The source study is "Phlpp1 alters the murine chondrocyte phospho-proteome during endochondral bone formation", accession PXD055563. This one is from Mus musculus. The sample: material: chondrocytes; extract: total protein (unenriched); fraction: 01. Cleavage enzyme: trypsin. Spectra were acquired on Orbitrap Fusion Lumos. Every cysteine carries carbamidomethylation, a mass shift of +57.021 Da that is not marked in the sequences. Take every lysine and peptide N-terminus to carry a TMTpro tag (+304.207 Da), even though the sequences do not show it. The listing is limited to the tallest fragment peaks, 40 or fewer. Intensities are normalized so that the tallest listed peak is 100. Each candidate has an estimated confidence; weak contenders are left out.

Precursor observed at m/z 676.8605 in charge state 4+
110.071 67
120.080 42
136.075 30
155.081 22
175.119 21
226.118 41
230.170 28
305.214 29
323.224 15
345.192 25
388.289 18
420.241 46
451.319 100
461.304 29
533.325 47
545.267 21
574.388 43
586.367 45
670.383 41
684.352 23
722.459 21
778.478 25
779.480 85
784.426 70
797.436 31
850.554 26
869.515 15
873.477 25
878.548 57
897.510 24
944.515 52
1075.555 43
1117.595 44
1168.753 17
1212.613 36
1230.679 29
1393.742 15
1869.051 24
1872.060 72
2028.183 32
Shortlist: {"DIHNIYGLYVHMATADGLIQR": "99%"}
Formula: C115[13C]7H191N31[15N]2O34S
Theoretical neutral mass: 2703.4127 Da
Precursor mass error: +0.1 ppm
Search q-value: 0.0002
Protein's organism: Mus musculus
Observed mass: 2703.413 Da
Order taken from the database: Y6-G7, T14-D16, G17-Q20
Annotation:
110.071 → H immonium
136.075 → Y immonium
175.119 → y1+
305.214 → tag ion
420.241 → b1+
533.325 → b2+
586.367 → y5+
670.383 → b3+
784.426 → b4+
869.515 → a5+
873.477 → y8+
897.510 → b5+
944.515 → y9+
1075.555 → y10+
1117.595 → b7+
1212.613 → y11+
1230.679 → b8+
1393.742 → b9+